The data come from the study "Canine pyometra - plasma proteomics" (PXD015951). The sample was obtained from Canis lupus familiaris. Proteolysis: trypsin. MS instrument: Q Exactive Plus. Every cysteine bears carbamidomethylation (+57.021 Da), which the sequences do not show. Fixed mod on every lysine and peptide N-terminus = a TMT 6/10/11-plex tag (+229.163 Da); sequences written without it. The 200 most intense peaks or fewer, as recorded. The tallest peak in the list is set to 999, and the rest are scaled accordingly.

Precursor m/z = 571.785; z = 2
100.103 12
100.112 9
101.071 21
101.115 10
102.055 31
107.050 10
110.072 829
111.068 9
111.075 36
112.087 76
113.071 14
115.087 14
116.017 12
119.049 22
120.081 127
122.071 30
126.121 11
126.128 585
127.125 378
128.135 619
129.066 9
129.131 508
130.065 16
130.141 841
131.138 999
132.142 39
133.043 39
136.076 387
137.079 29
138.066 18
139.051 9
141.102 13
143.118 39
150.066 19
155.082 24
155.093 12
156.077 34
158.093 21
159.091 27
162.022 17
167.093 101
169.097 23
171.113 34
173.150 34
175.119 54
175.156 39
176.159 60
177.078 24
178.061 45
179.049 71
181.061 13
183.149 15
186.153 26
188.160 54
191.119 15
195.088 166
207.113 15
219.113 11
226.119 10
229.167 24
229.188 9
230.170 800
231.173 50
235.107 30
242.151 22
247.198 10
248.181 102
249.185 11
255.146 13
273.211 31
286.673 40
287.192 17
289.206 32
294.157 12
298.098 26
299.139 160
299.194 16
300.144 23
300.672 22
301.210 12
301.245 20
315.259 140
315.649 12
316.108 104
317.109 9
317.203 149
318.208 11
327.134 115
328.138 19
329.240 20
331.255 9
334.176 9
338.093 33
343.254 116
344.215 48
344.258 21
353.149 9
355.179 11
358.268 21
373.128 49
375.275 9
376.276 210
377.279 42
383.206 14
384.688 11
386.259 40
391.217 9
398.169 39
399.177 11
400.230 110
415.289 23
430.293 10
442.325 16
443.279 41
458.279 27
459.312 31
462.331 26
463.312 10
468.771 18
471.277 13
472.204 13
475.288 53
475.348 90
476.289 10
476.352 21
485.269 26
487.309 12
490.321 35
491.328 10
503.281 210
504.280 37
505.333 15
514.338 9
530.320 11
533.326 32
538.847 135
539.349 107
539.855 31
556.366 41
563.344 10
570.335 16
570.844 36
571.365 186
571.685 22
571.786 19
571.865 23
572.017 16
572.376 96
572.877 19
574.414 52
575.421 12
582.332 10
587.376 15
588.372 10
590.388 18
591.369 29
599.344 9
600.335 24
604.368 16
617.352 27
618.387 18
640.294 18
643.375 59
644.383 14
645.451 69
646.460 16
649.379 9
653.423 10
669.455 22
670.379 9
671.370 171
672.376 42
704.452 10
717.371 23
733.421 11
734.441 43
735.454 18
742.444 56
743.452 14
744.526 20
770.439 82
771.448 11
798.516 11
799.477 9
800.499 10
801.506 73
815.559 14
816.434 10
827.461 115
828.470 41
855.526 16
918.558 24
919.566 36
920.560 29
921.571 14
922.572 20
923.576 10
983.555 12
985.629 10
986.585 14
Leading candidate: SWPAVGHC
How sure: very high, 99%
Competing matches: nothing close
PTMs: only the fixed ones; Bond coverage: 7 of 7; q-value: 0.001; Peptide ends: one end was not made by the enzyme; Residues whose order the peaks leave open: none
What each peak is: 131.14 [reporter] | 130.14 [reporter] | 110.07 [imm H] | 230.17 [whole tag] | 128.14 [reporter] | 126.13 [reporter] | 129.13 [reporter] | 127.13 [reporter] | 503.28 [b2] | 671.37 [b4] | 317.20 [b1] | 827.46 [b6] | 316.11 [y2] | 770.44 [b5] | 179.05 [y1] | 643.38 [a4] | 742.44 [a5] | 475.29 [a2] | 231.17 [whole tag iso1] | 373.13 [y3] | 672.38 [b4 iso1] | 828.47 [b6 iso1] | 132.14 [reporter iso1] | 133.04 [imm C(cam)] | 504.28 [b2 iso1] | 111.08 [imm H iso1] | 289.21 [a1] | 159.09 [imm W] | 298.10 [y2-H2O] | 485.27 [b2-H2O] | 600.34 [b3] | 571.79 [precursor^2] | 640.29 [y6] | 644.38 [a4 iso1] | 743.45 [a5 iso1] | 294.16 [VGH internal] | 126.12 [reporter] | 355.18 [WPA internal] | 771.45 [b5 iso1] | 318.21 [b1 iso1] | 476.29 [a2 iso1] | 317.11 [y2 iso1]